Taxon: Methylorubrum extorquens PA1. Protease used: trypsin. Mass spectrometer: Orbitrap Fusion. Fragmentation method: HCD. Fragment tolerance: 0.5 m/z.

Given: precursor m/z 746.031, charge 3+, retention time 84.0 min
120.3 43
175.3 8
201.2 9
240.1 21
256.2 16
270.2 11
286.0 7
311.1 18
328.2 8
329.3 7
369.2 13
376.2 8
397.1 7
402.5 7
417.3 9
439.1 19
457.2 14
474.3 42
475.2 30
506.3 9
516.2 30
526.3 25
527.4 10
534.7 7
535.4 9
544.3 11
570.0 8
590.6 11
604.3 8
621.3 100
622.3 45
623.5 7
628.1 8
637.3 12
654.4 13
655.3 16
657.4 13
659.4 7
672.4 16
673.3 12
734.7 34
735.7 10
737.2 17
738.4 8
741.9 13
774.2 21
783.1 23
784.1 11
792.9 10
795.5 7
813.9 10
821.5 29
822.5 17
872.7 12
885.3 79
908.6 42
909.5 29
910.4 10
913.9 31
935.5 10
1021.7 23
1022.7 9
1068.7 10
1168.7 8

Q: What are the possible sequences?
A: EQAQSQPAGGGGFLSSIFGGGQR (prob. 0.99)

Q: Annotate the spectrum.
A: y1 175.3, y4 417.3, y5 474.3, y6 621.3, y8 821.5, y9 908.6, y10 1021.7, y11 1168.7, y16^2+ 734.7, y17^2+ 783.1, b4 457.2, b5 544.3, b6 672.4, b11^2+ 506.3, b12^2+ 534.7, b6-H2O 654.4, b6-NH3 655.3, y6-NH3 or y12-H2O^2+ 604.3, imm. F 120.3, y6 isotope 622.3, y9 isotope 909.5, y10 isotope 1022.7

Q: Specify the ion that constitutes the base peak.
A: The signal at m/z 621.3 corresponds to y6, namely the last 6 residues (FGGGQR), charge 1+.